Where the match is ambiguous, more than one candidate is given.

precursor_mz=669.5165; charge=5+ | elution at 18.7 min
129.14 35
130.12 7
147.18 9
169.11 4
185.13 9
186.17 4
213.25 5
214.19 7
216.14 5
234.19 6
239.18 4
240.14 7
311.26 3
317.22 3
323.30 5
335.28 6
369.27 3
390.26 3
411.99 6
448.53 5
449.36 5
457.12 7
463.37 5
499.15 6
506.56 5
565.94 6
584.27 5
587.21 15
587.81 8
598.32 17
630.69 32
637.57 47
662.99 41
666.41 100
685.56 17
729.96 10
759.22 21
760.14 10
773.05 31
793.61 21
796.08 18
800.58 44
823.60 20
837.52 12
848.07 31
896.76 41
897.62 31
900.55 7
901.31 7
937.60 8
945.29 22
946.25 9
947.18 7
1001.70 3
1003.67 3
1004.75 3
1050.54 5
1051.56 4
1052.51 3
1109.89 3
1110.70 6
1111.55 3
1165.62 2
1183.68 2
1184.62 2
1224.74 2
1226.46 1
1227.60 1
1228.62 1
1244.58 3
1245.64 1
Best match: KQGEDNSHTQDTEDLEKDTREELPVNTSK
How sure: firm
Formula: C135H219N41O58
Calculated mass: 3342.5448 Da
Bond coverage: 8 of 28
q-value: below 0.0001
Organism: Mus musculus
Residues whose order the peaks leave open: K1-E13, E16-D18, T19-L23, P24-N26
Interpreted peaks: 129.14 (b2++ or y1-H2O); 147.18 (y1); 234.19 (y2); 239.18 (b2-H2O); 240.14 (b2-NH3); 317.22 (y3-H2O); 323.30 (y6++); 335.28 (y3); 587.21 (y15+++ or y10++); 637.57 (y11++); 759.22 (b7 or y13++); 793.61 (b14++); 823.60 (y14++); 937.60 (y16++)

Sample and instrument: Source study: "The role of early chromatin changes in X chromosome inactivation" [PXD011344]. Species: Mus musculus. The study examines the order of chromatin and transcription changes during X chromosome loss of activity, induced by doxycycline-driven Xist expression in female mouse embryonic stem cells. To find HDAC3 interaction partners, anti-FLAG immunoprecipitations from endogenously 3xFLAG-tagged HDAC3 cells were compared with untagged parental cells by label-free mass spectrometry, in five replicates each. Sample conditions: strain: TX1072 female embryonic stem cell line or derived clone; material: embryonic stem cell nuclear extract; extract: anti-FLAG immunoprecipitation, on-bead digest. Digest: trypsin. The instrument in this experiment was Orbitrap Fusion; ions were fragmented by HCD. Fragment m/z values are accurate only to about 0.5.